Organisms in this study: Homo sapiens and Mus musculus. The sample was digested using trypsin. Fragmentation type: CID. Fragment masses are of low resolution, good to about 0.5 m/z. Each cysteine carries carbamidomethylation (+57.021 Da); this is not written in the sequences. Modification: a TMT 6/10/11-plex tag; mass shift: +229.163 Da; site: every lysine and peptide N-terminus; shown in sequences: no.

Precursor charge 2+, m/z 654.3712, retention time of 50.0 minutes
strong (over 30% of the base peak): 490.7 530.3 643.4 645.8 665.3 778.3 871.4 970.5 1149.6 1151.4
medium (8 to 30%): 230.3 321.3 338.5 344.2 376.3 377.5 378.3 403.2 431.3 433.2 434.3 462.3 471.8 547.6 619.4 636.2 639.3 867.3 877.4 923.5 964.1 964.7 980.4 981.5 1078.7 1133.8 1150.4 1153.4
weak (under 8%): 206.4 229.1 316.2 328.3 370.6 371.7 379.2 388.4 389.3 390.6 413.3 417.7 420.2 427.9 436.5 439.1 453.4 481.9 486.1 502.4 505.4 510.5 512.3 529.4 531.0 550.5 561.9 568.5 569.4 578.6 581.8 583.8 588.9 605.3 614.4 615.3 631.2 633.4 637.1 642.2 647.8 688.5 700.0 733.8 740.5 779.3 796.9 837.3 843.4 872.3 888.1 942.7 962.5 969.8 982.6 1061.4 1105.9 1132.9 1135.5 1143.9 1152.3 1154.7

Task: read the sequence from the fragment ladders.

The 2+ precursor ion, m/z 654.3712, has neutral mass 1306.728 Da.

y ions read from the C-terminal end; the starting point is water plus a proton (19.018):
y(n) 665.3: +646.3 = an open gap
y(n) 778.3: +113.0 = L/I
y(n) 877.4: +99.1 = V
y(n) 964.7: +87.3 = S
MH+ exceeds the last y ion by 343.0, corresponding to N with the terminal +229.16

b series (read from the N-terminus; start 1.007, a proton):
b1 344.2: +343.2 = N with the terminal +229.16
b2 431.3: +87.1 = S
b3 530.3: +99.0 = V
b4 643.4: +113.1 = L/I
b5 740.5: +97.1 = P
b6 871.4: +130.9 = M
b7 970.5: +99.1 = V
b8 1133.8: +163.3 = Y
Last b -> MH+ - H2O (whole peptide): 155.9 = R

We match the spectrum to NSVLPMVYR, calculated mass 1306.727 Da. These steps cannot tell L from I.

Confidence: very strong, 99%
Peaks accounted for:
a1+	316.2
y2-NH3+	321.3
b1+	344.2
a2+	403.2
b2-H2O+	413.3
y3-NH3+	420.2
b2+	431.3
a3+	502.4
b3-H2O+	512.3
b3+	530.3
b4+	643.4
y5+	665.3
b5+	740.5
y6+	778.3
y6+ M+1	779.3
b6+	871.4
b6+ M+1	872.3
y7+	877.4
y8+	964.7
b7+	970.5
b8+	1133.8